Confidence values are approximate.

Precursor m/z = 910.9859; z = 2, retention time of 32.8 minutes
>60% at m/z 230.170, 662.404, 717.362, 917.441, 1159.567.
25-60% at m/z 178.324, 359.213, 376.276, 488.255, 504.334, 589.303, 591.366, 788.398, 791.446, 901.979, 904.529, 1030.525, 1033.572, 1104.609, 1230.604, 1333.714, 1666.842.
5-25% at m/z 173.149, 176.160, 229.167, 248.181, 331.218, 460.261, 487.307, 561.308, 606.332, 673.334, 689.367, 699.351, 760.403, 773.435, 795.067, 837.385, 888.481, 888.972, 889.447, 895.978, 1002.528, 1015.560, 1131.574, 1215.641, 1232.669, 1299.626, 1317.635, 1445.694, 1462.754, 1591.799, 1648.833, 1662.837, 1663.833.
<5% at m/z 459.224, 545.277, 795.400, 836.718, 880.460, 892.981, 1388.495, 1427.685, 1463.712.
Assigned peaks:
mz,ion
230.170,tag ion
917.441,b6
1159.567,b8
662.404,y4
717.362,b4
488.255,b2
376.276,y1
901.979,p-H2O^2
359.213,b1
591.366,y3
1104.609,y8
904.529,y6
788.398,b5
1030.525,b7
791.446,y5
1033.572,y7
589.303,b3
1230.604,b9
1333.714,y10
504.334,y2
689.367,a4
331.218,a1
460.261,a2
889.447,a6
1232.669,y9
1462.754,y11
561.308,a3
1317.635,b10
1445.694,b11
773.435,y5-H2O
760.403,a5
1015.560,y7-H2O
1002.528,a7
1131.574,a8
1299.626,b10-H2O
487.307,y2-NH3
699.351,b4-H2O
1215.641,y9-NH3
1427.685,b11-H2O
Peptide call: [+229.1629]-EETQAELEASQK[+229.1629]
Posterior probability: 99%
PTMs: a TMT 6/10/11-plex tag on the N-terminus and a TMT 6/10/11-plex tag on K12; Precursor neutral mass: 1819.957 Da; Order not shown by the fragments: none

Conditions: Organism of origin: Mus musculus. Experimental condition: strain: C57BL/6J; material: quadriceps muscle; extract: TiO2 phosphopeptide enrichment (acetyl-lysine flow-through); sex: male; mixed groups: young, aged, aged + Corylin, pooled reference. Digestion: trypsin. Tandem mass spectra were obtained on Orbitrap Fusion Lumos.